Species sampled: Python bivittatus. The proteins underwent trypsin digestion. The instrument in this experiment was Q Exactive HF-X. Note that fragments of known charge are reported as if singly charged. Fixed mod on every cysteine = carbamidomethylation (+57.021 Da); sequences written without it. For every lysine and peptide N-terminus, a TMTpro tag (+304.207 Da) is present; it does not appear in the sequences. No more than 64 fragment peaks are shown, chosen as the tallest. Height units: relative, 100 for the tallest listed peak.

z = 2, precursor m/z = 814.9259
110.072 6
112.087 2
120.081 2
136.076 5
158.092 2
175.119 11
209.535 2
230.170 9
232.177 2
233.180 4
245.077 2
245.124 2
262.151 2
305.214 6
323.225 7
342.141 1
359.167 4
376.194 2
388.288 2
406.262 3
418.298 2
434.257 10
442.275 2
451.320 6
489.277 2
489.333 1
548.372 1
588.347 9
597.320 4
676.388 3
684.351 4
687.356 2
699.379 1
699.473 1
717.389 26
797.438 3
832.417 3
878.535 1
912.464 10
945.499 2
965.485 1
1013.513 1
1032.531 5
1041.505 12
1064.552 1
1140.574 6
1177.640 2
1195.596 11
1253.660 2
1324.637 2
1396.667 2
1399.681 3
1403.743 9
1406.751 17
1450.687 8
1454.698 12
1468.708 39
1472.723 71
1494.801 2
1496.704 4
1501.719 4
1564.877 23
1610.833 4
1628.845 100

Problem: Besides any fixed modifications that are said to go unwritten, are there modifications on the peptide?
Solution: No reportable modification.

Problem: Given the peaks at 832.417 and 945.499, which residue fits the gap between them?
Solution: A difference of 113.082 is observed; it matches leucine or isoleucine (L/I), residue mass 113.084.

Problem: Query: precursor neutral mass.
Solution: 1627.837 Da = 2 × (m/z − 1.00728).

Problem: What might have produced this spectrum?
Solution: EYSLDEVLNSR [0.99]

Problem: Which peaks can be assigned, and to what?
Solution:
mz,ion
112.087,imm. R-NH3
136.076,imm. Y
158.092,y1-NH3+
175.119,y1+
245.124,y2-NH3+
262.151,y2+
305.214,intact tag
359.167,y3-NH3+
376.194,y3+
406.262,a1+
434.257,b1+
489.277,y4+
588.347,y5+
597.320,b2+
684.351,b3+
699.379,y6-H2O+
717.389,y6+
797.438,b4+
832.417,y7+
912.464,b5+
945.499,y8+
1013.513,a6+
1032.531,y9+
1041.505,b6+
1140.574,b7+
1195.596,y10+
1253.660,b8+
1628.845,precursor+